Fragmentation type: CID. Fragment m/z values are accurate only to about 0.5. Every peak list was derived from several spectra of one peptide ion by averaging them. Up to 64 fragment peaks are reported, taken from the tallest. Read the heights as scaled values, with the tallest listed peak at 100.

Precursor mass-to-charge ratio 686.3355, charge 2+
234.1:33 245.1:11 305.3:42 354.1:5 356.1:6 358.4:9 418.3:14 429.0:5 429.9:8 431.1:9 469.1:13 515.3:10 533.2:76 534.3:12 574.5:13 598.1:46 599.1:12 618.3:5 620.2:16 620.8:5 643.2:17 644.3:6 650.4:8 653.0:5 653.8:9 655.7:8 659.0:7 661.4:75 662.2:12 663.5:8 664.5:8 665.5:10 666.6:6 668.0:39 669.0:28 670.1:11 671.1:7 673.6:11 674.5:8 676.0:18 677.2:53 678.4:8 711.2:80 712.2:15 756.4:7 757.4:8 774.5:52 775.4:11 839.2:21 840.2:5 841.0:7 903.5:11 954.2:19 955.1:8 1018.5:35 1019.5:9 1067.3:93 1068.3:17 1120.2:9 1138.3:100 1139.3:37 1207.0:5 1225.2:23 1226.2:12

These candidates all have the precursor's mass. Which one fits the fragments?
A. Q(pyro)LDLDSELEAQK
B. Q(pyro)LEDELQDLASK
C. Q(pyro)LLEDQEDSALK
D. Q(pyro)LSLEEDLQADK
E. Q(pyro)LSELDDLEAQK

Q(pyro)LEDELQDLASK, choice B. For the b and y ions, the match counts are 3 for A, 18 for B, 7 for C, 2 for D and 3 for E.

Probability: 99%
Explained peaks: 234.1: y(2) +SK; 305.3: y(3) +A; 418.3: y(4) +L; 533.2: y(5) +D; 661.4: y(6) +Q; 774.5: y(7) +L; 903.5: y(8) +E; 1018.5: y(9) +D; 574.5: y(10)^2+ +E; 354.1: b(3) +Q(pyro)LE; 469.1: b(4) +D; 598.1: b(5) +E; 711.2: b(6) +L; 839.2: b(7) +Q; 954.2: b(8) +D; 1067.3: b(9) +L; 1138.3: b(10) +A; 515.3: y(5)-H2O; 643.2: y(6)-H2O; 756.4: y(7)-H2O; 757.4: y(7)-NH3; 677.2: parent-H2O^2+; 534.3: y(5) isotope; 599.1: b(5) isotope; 712.2: b(6) isotope; 775.4: y(7) isotope; 840.2: b(7) isotope; 955.1: b(8) isotope; 1019.5: y(9) isotope; 1068.3: b(9) isotope; 1139.3: b(10) isotope